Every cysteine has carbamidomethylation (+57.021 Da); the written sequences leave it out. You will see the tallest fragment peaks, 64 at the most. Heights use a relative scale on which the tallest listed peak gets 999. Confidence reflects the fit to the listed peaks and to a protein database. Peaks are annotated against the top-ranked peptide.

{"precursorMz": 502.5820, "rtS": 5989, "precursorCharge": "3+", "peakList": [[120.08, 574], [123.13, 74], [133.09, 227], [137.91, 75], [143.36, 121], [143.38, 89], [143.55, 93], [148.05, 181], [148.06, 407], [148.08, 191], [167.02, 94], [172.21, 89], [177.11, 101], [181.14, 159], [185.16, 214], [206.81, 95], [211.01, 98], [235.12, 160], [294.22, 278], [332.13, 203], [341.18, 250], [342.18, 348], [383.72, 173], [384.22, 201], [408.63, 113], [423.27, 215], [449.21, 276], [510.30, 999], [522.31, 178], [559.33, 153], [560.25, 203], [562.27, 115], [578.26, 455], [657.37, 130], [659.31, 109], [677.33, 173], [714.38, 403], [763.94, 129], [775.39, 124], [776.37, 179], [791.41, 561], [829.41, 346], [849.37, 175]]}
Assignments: 181.14 [y1] | 294.22 [y2] | 423.27 [y3] | 510.30 [y4] | 657.37 [y5] | 714.38 [y6] | 829.41 [y7] | 235.12 [b2] | 449.21 [b4] | 578.26 [b5] | 677.33 [b6] | 849.37 [b8] | 332.13 [b3-H2O] | 560.25 [b5-H2O] | 659.31 [b6-H2O] | 120.08 [Imm-F]
Candidates:
#1 HPDVEVDGFSELR(+6.02) 0.99
Mass error: -0.8 ppm | Intensity explained: 51% | Bonds covered: 10 of 12 | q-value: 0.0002 | From protein: Poly [ADP-ribose] polymerase 1 (PARP1, P09874) | Observed mass: 1504.724 Da

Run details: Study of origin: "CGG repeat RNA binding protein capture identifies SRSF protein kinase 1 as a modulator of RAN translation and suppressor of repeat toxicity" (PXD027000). Sample origin: Homo sapiens. The sample: strain: HEK293T; material: cells; extract: FLAG pull-down of PP7-tagged RNA. The proteins had been digested by trypsin. The fragmentation method was HCD, and the measurements were made on Orbitrap Fusion.